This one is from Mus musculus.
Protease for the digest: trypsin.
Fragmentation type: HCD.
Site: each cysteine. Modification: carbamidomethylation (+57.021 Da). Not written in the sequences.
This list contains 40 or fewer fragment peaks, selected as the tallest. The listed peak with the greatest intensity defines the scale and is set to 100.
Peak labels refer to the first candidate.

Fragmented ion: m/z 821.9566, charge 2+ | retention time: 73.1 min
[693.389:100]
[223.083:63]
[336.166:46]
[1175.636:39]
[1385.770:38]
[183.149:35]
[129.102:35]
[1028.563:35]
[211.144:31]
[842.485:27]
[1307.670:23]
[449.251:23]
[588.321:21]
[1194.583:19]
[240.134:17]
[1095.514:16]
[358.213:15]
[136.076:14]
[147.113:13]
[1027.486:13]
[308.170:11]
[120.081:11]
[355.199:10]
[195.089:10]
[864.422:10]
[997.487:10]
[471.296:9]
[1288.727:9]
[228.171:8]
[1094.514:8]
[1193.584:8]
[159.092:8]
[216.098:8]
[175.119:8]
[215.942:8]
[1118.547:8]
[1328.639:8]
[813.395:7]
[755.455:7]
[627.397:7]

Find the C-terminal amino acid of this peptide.
K (lysine).

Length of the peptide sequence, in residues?
14 residues.

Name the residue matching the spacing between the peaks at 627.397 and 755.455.
The gap amounts to 128.058; the matching residue is glutamine (Q) at residue mass 128.059.

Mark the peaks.
- y1, 147.11
- y4, 471.30
- y5, 627.40
- y6, 755.46
- y7, 842.49
- y8, 1028.56
- y9, 1175.64
- y9²⁺, 588.32
- y10, 1288.73
- y11, 1385.77
- y11²⁺, 693.39
- b4, 355.20
- y1-H2O, 129.10
- b3-H2O, 240.13
- int IP-CO, 183.15
- int IP, 211.14
- int SQ, 216.10
- int PIF, 358.21
- immonium F, 120.08
- immonium W, 159.09

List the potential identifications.
GSIPIFWSQRPNLK, very strong, 99%

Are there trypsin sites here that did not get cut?
The peptide contains none.

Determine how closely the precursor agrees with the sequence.
The computed m/z is 821.9568; the error is therefore -0.3 ppm.